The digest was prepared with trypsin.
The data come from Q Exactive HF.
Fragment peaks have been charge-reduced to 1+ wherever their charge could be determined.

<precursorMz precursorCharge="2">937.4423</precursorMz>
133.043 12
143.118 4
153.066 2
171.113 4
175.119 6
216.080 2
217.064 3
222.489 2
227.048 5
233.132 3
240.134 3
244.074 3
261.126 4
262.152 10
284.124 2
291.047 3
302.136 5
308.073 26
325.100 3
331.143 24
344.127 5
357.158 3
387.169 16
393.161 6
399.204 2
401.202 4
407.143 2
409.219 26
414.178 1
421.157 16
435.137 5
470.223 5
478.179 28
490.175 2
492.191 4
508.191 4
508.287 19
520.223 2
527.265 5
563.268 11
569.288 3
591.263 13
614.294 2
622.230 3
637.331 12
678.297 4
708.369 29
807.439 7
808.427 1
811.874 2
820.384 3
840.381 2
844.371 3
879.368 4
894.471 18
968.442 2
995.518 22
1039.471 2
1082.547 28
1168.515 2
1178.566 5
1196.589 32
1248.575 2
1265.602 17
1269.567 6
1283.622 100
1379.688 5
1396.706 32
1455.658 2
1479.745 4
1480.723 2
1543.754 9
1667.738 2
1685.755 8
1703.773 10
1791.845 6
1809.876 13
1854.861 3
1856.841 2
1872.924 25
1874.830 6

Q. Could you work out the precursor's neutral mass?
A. From (m/z − 1.00728) × 2 we get 1872.870 Da.

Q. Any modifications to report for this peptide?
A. Affirmative: carbamidomethylation on C3 and oxidation on M4.

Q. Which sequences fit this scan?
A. AVC(+57.02)M(+15.99)ISNSTSVAEVFSR
Confidence: 99%
Also possible: none close

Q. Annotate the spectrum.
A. y1 = 175.119 | y2 = 262.152 | y3 = 409.219 | y4 = 508.287 | y5 = 637.331 | y6 = 708.369 | y7 = 807.439 | y8 = 894.471 | y9 = 995.518 | y10 = 1082.547 | y11 = 1196.589 | y12 = 1283.622 | y13 = 1396.706 | y14 = 1543.754 | y15 = 1703.773 | b2 = 171.113 | b3 = 331.143 | b4 = 478.179 | b5 = 591.263 | b6 = 678.297 | b8 = 879.368 | y12-H2O = 1265.602 | y13-NH3 = 1379.688 | y14-CH4SO = 1479.745 | y15-H2O = 1685.755 | b4-CH4SO = 414.178 | b5-CH4SO = 527.265 | b6-CH4SO = 614.294 | a2 = 143.118 | a5 = 563.268 | internal M(+15.99)I-CO = 233.132 | internal M(+15.99)I = 261.126 | internal C(+57.02)M(+15.99) = 308.073 | internal VC(+57.02)M(+15.99) = 407.143 | internal C(+57.02)M(+15.99)I = 421.157 | internal C(+57.02)M(+15.99)IS = 508.191 | internal VC(+57.02)M(+15.99)I = 520.223 | imm. C(cam) = 133.043

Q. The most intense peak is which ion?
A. m/z 1283.622 represents y12, namely the last 12 residues (SNSTSVAEVFSR), charge 1+.